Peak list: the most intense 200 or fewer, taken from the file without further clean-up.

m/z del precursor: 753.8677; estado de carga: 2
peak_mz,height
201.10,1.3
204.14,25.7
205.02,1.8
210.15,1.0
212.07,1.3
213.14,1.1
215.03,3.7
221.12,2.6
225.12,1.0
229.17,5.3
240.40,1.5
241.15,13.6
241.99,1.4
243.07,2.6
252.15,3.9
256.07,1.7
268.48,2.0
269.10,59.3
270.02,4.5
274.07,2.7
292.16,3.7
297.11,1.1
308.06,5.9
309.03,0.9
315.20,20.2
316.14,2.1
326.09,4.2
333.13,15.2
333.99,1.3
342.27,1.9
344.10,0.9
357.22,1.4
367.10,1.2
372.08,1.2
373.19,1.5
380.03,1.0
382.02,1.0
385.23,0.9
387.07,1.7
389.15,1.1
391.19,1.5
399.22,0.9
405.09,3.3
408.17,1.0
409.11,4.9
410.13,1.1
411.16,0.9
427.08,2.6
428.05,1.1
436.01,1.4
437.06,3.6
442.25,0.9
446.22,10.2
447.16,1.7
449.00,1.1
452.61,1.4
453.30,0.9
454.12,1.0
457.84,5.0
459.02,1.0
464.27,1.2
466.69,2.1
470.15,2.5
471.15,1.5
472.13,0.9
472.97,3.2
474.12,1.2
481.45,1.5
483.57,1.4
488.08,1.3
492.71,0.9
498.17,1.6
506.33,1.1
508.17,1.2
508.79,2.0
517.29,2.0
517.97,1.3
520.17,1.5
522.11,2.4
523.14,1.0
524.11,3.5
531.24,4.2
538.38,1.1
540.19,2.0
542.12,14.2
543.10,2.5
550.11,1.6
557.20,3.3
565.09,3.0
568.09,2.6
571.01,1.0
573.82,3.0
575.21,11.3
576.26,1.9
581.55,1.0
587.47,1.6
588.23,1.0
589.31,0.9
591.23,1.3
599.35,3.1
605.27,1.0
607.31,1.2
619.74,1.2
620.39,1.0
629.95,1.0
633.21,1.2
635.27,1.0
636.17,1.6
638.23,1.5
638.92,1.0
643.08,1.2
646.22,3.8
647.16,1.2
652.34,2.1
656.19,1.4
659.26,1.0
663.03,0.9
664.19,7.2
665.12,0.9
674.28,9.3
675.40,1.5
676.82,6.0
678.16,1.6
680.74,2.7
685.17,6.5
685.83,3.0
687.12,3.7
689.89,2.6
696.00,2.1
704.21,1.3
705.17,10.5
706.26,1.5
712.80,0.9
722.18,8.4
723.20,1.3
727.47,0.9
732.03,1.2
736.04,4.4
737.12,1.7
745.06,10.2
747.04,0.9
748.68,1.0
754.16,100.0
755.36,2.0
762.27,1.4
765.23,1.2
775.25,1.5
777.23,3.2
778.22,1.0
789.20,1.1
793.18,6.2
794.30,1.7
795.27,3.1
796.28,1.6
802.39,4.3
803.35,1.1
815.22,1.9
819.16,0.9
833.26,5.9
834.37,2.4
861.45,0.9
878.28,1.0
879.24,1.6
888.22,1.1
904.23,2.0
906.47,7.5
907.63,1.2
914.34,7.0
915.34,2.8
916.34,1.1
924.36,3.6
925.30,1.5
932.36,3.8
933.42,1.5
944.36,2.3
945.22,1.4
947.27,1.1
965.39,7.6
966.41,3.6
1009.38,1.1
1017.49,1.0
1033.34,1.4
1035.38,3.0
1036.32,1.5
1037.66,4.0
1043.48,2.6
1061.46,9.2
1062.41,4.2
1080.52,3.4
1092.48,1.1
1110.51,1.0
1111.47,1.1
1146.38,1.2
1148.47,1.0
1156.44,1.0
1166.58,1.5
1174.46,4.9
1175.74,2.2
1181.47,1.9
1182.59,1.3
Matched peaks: y(2) +GK = 204.14, y(3) +E = 333.13, y(4) +I = 446.22, y(5) +E = 575.21, y(6) +V = 674.28, y(7) +K = 802.39, y(8) +Y = 965.39, y(9) +D = 1080.52, y(12)^2 +MGT = 685.17, b(2) +HM = 269.10, b(3) +G = 326.09, b(4) +T = 427.08, b(5) +D = 542.12, b(6) +Y = 705.17, b(7) +K = 833.26, b(8) +V = 932.36, b(9) +E = 1061.46, b(10) +I = 1174.46, y(5)-H2O = 557.20, b(3)-H2O = 308.06, b(4)-H2O = 409.11, b(5)-H2O = 524.11, b(8)-H2O = 914.34, b(9)-H2O = 1043.48, a(2) = 241.15, parent-H2O^2 = 745.06, b(4)-H2O 13C = 410.13, y(4) 13C = 447.16, b(5) 13C = 543.10, y(5) 13C = 576.26, y(6) 13C = 675.40, b(6) 13C = 706.26, y(7) 13C = 803.35, b(7) 13C = 834.37, b(8) 13C = 933.42, y(8) 13C = 966.41
Best hit: HMGTDYKVEIEGK
How sure: firm
Calculated mass: 1505.7184 Da
Mass error: +1.6 ppm
Matched intensity: 39%
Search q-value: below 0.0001
Protein's organism: Bacillus subtilis
Order taken from the database: G12-K13

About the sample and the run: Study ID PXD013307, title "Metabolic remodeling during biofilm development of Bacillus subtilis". Sample from Bacillus subtilis subsp. subtilis NCIB 3610 = ATCC 6051 = DSM 10. Experimental condition: strain: NCIB 3610; material: pellicle biofilm cells; time: 32 h. The digestion used trypsin. MS2 fragmentation method: HCD. Low-resolution MS/MS; allow 0.5 m/z on fragment masses.